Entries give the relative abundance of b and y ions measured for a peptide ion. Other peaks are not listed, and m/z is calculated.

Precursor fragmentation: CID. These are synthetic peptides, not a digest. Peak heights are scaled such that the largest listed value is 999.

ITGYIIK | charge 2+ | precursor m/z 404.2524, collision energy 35
593.366   999 = y5
694.413   430 = y6
215.139   380 = b2
661.392   30 = b6
147.113   20 = y1
260.197   20 = y2
347.710   20 = y6++
373.281   20 = y3
536.344   20 = y4
548.308   20 = b5
272.160   10 = b3

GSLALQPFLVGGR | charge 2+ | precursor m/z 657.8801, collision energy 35
745.436   999 = y7
873.494   440 = y8
570.325   380 = b6
442.266   210 = b5
986.578   150 = y9
1026.598   100 = b10
289.162   90 = y3
329.182   90 = b4
388.230   80 = y4
927.530   60 = b9
648.383   40 = y6
1057.615   40 = y10
585.853   30 = y11++
258.145   20 = b3
501.314   20 = y5
529.311   20 = y10++
814.446   20 = b8

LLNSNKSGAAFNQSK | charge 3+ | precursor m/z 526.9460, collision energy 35
676.831   999 = y13++
623.315   529 = y5
576.294   400 = y11++
694.352   310 = y6
476.246   280 = y4
478.762   280 = b10++
443.243   220 = b9++
227.175   190 = b2
733.373   140 = y14++
347.680   110 = y6++
552.296   90 = b11++
383.198   80 = y7++
716.863   80 = b14++
670.388   70 = b6
673.347   70 = b13++
312.161   60 = y5++
411.709   60 = y8++
428.250   60 = b4
765.389   60 = y7
379.214   50 = b7++
455.225   50 = y9++
822.410   50 = y8
234.145   40 = y2
362.203   40 = y3
757.420   40 = b7
885.479   40 = b9
407.725   30 = b8++
609.317   30 = b12++
619.810   30 = y12++
814.442   30 = b8
335.698   20 = b6++
909.442   20 = y9
956.516   20 = b10
519.272   10 = y10++
542.293   10 = b5

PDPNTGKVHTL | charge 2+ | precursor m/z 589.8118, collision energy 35
483.772   999 = y9++
966.537   110 = y9
524.265   90 = b10++
541.285   60 = y10++
213.087   50 = b2
755.441   50 = y7
473.741   40 = b9++
233.150   30 = y2
654.393   30 = y6
710.347   30 = b7
809.415   30 = b8
370.208   20 = y3
469.277   20 = y4
525.230   20 = b5
946.474   20 = b9
424.183   10 = b4
869.484   10 = y8

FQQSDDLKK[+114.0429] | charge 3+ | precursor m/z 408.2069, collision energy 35
389.251   999 = y2
276.134   160 = b2
474.243   140 = y7++
251.671   120 = y3++
721.279   60 = b6
261.156   20 = y1
309.184   20 = y4++
502.335   20 = y3
538.273   20 = y8++
606.252   20 = b5
617.362   20 = y4

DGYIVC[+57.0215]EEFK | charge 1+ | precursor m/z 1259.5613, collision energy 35
1144.534   999 = y9
712.297   350 = y5
811.365   260 = y6
966.387   140 = b8
924.450   100 = y7
1113.456   100 = b9
548.271   60 = b5
552.266   60 = y4
1087.513   60 = y8
837.345   50 = b7
423.224   30 = y3
449.203   30 = b4
708.302   30 = b6

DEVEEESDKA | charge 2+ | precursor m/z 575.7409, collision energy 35
807.337   999 = y7
906.405   739 = y8
245.077   569 = b2
531.217   539 = b9++
731.273   539 = b6
933.332   380 = b8
678.294   360 = y6
344.145   320 = b3
549.251   300 = y5
453.706   260 = y8++
473.188   250 = b4
602.230   210 = b5
420.209   190 = y4
818.305   140 = b7
1061.427   110 = b9
518.227   70 = y9++
218.150   60 = y2
333.177   50 = y3
275.129   10 = y5++

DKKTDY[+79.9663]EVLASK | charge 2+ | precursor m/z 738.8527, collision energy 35
681.339   999 = y11++
1105.481   380 = y9
889.407   320 = y7
617.292   280 = y10++
588.299   200 = b5
1243.561   160 = b10
1172.523   130 = b9
1233.576   110 = y10
1004.434   100 = y8
305.182   90 = y3
418.266   80 = y4
1059.439   80 = b8
372.224   70 = b3
646.377   70 = y6
234.145   50 = y2
473.272   50 = b4
517.334   50 = y5
622.284   50 = b10++
665.800   50 = b11++
960.371   50 = b7
244.129   40 = b2
1330.593   40 = b11
586.765   20 = b9++
831.328   20 = b6

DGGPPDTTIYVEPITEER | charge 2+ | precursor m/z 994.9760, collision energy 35
1135.563   999 = y9
744.389   959 = y6
873.431   839 = y7
880.441   659 = y15++
972.500   450 = y8
1245.563   400 = b12
1116.521   390 = b11
854.389   370 = b9
1248.647   190 = y10
1349.695   170 = y11
1017.452   130 = b10
908.952   110 = y16++
534.252   100 = y4
741.305   80 = b8
937.463   80 = y17++
1450.742   80 = y12
640.257   60 = b7
1455.700   60 = b14
433.204   30 = y3
539.210   30 = b6
624.827   30 = y10++
647.336   30 = y5
1662.822   30 = y14
304.162   20 = y2
327.130   20 = b4
424.183   20 = b5
831.915   20 = y14++
1556.748   20 = b15
1685.791   20 = b16
1814.833   20 = b17
675.351   10 = y11++
783.388   10 = y13++
1342.616   10 = b13
1565.769   10 = y13

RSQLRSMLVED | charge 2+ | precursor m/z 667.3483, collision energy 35
600.830   999 = b10++
536.308   160 = b9++
962.498   100 = y8
486.774   80 = b8++
1177.588   70 = y10
372.199   60 = b3
641.384   60 = b5
364.712   30 = b6++
430.232   30 = b7++
485.283   30 = b4
545.782   30 = y9++
321.196   20 = b5++
481.752   20 = y8++
589.298   20 = y10++
693.312   20 = y6
849.413   20 = y7
1090.556   20 = y9
263.087   10 = y2

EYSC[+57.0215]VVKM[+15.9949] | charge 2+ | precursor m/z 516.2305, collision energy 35
294.148   999 = y2
393.217   589 = y3
739.348   310 = y6
492.285   290 = y4
370.177   270 = y6++
166.053   220 = y1
652.316   160 = y5
866.408   110 = b7
738.313   100 = b6
246.646   60 = y4++
293.113   60 = b2
326.661   60 = y5++
451.709   50 = y7++
639.244   40 = b5
380.145   20 = b3
433.707   20 = b7++

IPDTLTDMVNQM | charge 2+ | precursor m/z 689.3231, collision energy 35
986.486   999 = b9
540.303   763 = b5
887.418   327 = b8
392.160   291 = y3
641.350   254 = b6
1100.529   236 = b10
622.269   164 = y5
1228.588   164 = b11
737.296   127 = y6
756.377   127 = b7
427.219   109 = b4
838.343   109 = y7
491.228   91 = y4
278.117   73 = y2
951.427   73 = y8
211.144   54 = b2
326.171   18 = b3